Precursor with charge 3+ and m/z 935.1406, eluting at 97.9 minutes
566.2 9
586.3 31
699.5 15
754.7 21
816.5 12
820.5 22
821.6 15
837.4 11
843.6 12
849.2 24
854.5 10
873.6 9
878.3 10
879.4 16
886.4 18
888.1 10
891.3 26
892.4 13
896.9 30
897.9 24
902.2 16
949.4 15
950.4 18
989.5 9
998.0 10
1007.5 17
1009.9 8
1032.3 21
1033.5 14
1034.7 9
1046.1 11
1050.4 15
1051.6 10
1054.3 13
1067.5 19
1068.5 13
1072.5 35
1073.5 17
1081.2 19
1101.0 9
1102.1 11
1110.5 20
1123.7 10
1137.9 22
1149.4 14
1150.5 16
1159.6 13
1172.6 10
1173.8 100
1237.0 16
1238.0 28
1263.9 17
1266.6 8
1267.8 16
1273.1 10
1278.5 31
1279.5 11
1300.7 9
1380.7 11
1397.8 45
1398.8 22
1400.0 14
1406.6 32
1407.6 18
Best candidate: DRAQDYAETVEQPEVWSRLAKAQL, 99%
Modified residues: none | Chemical formula: C122H191N35O41 | Calculated monoisotopic mass: 2802.3937 Da | Precursor mass error: +2.2 ppm | Explained intensity: 41% | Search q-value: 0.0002 | Measured neutral mass: 2802.400 Da
Peaks accounted for:
586.3 b5
699.5 y12^2+
820.5 b7
821.6 b7 13C
886.4 y8
896.9 y23^3+
949.4 b8
1050.4 b9
1051.6 b9 13C
1072.5 y9
1073.5 y9 13C
1081.2 b18^2+
1137.9 b19^2+
1149.4 b10
1237.0 b21^2+
1266.6 y22^2+
1278.5 b11
1279.5 b11 13C
1300.7 y11
1397.8 y12
1398.8 y12 13C
1406.6 b12
1407.6 b12 13C

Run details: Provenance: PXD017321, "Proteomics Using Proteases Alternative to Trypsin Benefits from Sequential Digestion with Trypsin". Source species: Schizosaccharomyces pombe OY26. The sample: strain: oy26; material: whole cell lysate; extract: in-gel digest with AspN. The digesting enzyme was Asp-N. The measurements used LTQ Orbitrap Elite as the mass spectrometer and CID for fragmentation. Fragment masses are of low resolution, good to about 0.5 m/z.